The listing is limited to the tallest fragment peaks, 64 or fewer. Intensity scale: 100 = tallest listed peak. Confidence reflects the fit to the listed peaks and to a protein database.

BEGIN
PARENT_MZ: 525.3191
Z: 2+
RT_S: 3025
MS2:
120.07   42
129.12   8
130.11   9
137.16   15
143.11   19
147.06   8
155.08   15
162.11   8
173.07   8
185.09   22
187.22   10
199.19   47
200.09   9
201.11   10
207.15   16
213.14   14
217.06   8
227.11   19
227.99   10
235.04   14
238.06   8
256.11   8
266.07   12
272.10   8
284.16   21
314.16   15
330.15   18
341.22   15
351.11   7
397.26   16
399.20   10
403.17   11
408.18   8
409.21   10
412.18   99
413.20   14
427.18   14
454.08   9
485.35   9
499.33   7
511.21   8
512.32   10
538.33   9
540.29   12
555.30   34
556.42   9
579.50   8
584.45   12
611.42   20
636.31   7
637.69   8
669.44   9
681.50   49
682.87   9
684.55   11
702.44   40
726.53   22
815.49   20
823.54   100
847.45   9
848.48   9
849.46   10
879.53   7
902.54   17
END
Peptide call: LLPDTILEK(+8) (99%)
Modifications: a heavy SILAC label on K9; Elemental formula: C42[13C]6H84N8[15N]2O15; Calculated mass: 1048.6260 Da; Bonds covered: 7 of 8; From protein: U3 small nucleolar RNA-associated protein NOL7 (NOL7, Q9UMY1); Position in protein: 113-121; Taxon: Homo sapiens; Observed mass: 1048.624 Da
Interpreted peaks: 137.16 [y(1)-H2O], 155.08 [y(1)], 199.19 [a(2)], 227.11 [b(2)], 284.16 [y(2)], 397.26 [y(3)], 412.18 [y(7)(2+)], 512.32 [a(5)], 540.29 [b(5)], 611.42 [y(5)], 636.31 [b(6)-NH3], 726.53 [y(6)], 823.54 [y(7)]

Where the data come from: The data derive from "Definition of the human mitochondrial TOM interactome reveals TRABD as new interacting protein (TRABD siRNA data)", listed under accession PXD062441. Organism: Homo sapiens. The sample: strain: HEK293 Flp-In T-REx; material: whole cell lysate; medium: SILAC DMEM high glucose with 10% dialyzed FBS; time: 72 h after siRNA transfection; silac mix: TRABD siRNA versus non-targeting siRNA. Peptides were produced with trypsin as the protease. The instrument was Orbitrap Ascend, and the fragmentation method was HCD. The fragment scans are low resolution (about ±0.5 m/z).